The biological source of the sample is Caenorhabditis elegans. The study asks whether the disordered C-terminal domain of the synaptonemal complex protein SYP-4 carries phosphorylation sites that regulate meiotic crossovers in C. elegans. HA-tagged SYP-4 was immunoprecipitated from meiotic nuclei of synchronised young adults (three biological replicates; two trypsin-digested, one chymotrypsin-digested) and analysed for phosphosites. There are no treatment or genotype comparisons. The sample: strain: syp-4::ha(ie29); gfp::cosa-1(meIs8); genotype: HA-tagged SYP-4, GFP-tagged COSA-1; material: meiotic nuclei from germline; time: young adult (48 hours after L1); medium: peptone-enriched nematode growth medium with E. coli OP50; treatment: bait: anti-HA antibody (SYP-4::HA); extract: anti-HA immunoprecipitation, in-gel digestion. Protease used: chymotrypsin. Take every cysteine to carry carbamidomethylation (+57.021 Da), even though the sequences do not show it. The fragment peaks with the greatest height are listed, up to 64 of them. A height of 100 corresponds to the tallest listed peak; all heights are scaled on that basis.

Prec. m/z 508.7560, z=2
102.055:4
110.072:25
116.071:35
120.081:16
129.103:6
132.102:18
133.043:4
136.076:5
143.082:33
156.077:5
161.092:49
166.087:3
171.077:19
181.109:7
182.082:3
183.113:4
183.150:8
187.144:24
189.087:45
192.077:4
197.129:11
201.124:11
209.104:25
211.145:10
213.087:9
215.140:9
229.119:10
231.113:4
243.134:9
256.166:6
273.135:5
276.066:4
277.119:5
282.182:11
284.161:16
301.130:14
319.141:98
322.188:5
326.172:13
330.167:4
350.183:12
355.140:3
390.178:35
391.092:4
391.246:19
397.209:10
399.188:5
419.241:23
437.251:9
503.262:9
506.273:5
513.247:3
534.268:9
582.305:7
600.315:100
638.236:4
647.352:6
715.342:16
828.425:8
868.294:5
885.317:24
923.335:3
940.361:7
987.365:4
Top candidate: STLDPLAHY - very high
Modifications: none
Theoretical neutral mass: 1015.4975 Da
Protein match: Fcf2 pre-rRNA processing C-terminal domain-containing protein (CELE_Y49F6B.2, Q9N4U1)
Protein's organism: Caenorhabditis elegans
Precursor neutral mass: 1015.497 Da
Specificity: one end was not made by the enzyme
Residues whose order the peaks leave open: S1-T2
Fragment matches:
110.072 H immonium
136.076 Y immonium
161.092 a2
171.077 b2-H2O
181.109 internal-AH-CO
182.082 y1
183.150 internal-PL-CO
187.144 internal-TL-CO
189.087 b2
197.129 internal-TL-H2O
201.124 internal-LD-CO
209.104 internal-AH
211.145 internal-PL
213.087 internal-DP
215.140 internal-TL
229.119 internal-LD
282.182 internal-PLA
284.161 b3-H2O
301.130 y2-H2O
319.141 y2
322.188 internal-LAH
326.172 internal-LDP
330.167 internal-TLD
390.178 y3
397.209 internal-DPLA
399.188 b4-H2O
419.241 internal-PLAH
503.262 y4
600.315 y5
715.342 y6
828.425 y7